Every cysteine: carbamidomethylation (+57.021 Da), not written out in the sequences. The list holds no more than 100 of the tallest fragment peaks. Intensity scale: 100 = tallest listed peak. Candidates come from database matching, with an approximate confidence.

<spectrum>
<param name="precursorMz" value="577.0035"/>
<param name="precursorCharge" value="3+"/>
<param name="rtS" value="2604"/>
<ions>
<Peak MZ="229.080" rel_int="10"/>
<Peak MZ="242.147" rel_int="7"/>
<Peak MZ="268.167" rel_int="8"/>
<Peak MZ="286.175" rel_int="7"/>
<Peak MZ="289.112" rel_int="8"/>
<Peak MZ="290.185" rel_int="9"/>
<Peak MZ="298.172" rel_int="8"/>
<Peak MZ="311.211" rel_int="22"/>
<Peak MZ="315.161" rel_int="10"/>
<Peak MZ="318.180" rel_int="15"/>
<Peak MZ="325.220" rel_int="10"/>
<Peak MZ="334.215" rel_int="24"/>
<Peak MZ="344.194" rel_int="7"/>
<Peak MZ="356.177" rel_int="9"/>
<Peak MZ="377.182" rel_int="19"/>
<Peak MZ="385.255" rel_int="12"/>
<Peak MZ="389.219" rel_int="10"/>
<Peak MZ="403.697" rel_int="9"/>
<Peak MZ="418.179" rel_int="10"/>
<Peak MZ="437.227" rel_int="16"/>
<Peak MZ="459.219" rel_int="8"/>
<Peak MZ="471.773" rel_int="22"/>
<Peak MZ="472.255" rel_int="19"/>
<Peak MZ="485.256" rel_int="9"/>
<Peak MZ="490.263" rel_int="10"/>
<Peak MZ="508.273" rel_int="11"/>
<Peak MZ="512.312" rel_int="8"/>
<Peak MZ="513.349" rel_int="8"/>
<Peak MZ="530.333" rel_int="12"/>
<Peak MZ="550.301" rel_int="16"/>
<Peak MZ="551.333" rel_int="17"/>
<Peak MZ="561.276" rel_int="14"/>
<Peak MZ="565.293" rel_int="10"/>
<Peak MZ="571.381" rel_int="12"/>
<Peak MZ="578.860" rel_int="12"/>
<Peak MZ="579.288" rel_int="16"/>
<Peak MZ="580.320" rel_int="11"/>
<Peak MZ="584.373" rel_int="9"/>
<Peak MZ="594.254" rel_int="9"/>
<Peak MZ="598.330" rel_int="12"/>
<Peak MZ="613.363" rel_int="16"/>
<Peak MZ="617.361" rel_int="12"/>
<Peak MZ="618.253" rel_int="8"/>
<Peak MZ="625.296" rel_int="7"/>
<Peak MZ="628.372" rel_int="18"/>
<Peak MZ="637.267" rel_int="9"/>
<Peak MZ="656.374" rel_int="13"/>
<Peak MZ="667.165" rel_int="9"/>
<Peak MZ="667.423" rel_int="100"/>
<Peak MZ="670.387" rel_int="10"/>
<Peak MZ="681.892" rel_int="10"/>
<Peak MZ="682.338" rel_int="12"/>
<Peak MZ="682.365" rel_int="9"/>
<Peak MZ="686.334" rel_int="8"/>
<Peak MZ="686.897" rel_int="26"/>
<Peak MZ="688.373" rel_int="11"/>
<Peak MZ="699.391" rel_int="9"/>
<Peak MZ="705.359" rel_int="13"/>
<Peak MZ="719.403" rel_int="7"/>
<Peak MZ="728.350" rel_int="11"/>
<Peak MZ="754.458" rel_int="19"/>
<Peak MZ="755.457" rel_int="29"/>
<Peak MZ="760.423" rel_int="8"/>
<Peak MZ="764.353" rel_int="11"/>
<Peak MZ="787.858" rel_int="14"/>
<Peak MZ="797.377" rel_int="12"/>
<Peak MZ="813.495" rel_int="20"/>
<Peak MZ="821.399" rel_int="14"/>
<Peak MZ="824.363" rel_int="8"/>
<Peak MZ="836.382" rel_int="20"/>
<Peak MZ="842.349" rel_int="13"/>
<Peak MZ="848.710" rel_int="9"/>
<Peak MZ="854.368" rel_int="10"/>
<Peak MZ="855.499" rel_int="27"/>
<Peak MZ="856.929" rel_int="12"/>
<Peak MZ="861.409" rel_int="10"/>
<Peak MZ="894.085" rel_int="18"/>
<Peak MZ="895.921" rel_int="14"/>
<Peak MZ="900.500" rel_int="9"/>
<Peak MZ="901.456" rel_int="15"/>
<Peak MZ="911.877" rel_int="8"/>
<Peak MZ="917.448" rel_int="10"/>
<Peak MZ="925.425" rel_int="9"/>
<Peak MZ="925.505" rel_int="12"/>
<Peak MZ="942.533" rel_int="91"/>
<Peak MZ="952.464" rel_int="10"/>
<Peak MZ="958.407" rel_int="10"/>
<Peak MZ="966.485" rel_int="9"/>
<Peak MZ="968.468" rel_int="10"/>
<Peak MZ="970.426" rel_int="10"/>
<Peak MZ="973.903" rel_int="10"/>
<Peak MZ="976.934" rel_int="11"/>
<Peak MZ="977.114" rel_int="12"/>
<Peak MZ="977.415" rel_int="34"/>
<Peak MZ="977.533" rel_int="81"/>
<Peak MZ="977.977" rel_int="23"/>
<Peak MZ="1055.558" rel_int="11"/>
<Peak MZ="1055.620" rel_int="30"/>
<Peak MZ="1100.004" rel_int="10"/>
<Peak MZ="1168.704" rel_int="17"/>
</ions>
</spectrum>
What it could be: {"IATAFGLISTSPGKPIR": "firm, 99%"}
PTMs: none | Formula: C79H133N21O22 | Calculated monoisotopic mass: 1727.9934 Da | Bonds covered: 11 of 16 | Precursor neutral mass: 1727.989 Da
Matched peaks: b3-18 = 268.167 | b3 = 286.175 | internal-FGL = 318.180 | y6^2 = 334.215 | internal-TAFG = 377.182 | y3 = 385.255 | internal-AFGL = 389.219 | y9^2 = 471.773 | y4 = 513.349 | y12^2 = 613.363 | b7-18 = 656.374 | y6 = 667.423 | y13^2 = 686.897 | y7 = 754.458 | y8 = 855.499 | y9-17 = 925.505 | y9 = 942.533 | y10 = 1055.620 | y11 = 1168.704

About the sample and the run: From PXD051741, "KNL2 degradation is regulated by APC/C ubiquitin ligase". Sample species: Arabidopsis thaliana. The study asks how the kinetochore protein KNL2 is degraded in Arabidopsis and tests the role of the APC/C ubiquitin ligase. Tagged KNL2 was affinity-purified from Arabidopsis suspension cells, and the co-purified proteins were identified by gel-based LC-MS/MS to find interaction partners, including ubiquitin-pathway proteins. Cleavage enzyme: trypsin. These spectra were measured on maXis.